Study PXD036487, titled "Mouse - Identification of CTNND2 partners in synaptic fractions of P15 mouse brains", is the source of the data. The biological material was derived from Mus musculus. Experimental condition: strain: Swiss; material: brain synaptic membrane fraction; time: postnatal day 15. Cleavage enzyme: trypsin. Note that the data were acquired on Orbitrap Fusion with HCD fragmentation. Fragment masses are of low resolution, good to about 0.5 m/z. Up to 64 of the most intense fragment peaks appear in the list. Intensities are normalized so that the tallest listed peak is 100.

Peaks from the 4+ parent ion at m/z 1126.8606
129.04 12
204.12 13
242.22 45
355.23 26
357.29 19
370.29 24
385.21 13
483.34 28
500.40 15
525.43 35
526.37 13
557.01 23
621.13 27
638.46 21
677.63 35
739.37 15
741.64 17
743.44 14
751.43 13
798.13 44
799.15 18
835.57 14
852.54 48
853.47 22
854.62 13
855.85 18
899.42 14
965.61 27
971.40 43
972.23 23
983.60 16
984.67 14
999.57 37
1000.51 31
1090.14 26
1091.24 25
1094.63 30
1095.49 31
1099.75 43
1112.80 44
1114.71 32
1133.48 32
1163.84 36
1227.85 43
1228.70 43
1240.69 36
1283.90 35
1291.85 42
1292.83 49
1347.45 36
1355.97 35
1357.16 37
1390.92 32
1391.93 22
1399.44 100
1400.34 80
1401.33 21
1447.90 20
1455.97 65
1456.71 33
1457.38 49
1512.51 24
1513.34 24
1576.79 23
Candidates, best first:
#1 LLQQQQLFLQLQILSQQQQQQQQQHYNYQTILPAPIK, 99%
Formula: C203H323N57O59
Monoisotopic mass: 4503.4027 Da
Precursor mass error: +2.4 ppm
Matched intensity: 51%
Protein: Myocardin-related transcription factor B (Mrtfb, P59759)
Neutral mass: 4503.413 Da
Residues the ladder does not order: L1-Q3, L7-F8, Q20-T30, P33-A34, P35-K37
Identified fragments: 357.29 [y3 +PIK]; 525.43 [y5 +PA]; 638.46 [y6 +L]; 751.43 [y7 +I]; 1099.75 [y18++]; 1163.84 [y19++ +Q]; 1227.85 [y20++ +Q]; 1291.85 [y21++ +Q]; 1355.97 [y22++ +Q]; 1399.44 [y23++ +S]; 1455.97 [y24++ +L]; 1512.51 [y25++ +I]; 1576.79 [y26++ +Q]; 355.23 [b3 +LLQ]; 483.34 [b4 +Q]; 739.37 [b6 +QQ]; 370.29 [b6++]; 999.57 [b8 +LF]; 500.40 [b8++]; 1112.80 [b9 +L]; 557.01 [b9++]; 1240.69 [b10 +Q]; 621.13 [b10++]; 741.64 [b12++ +LQ]; 1090.14 [b18++]; 129.04 [y1-H2O]; 242.22 [y2-H2O]; 1094.63 [b9-H2O]; 835.57 [y8-NH3 or b7-NH3]; 852.54 [y8 or b7]; 526.37 [y5 13C]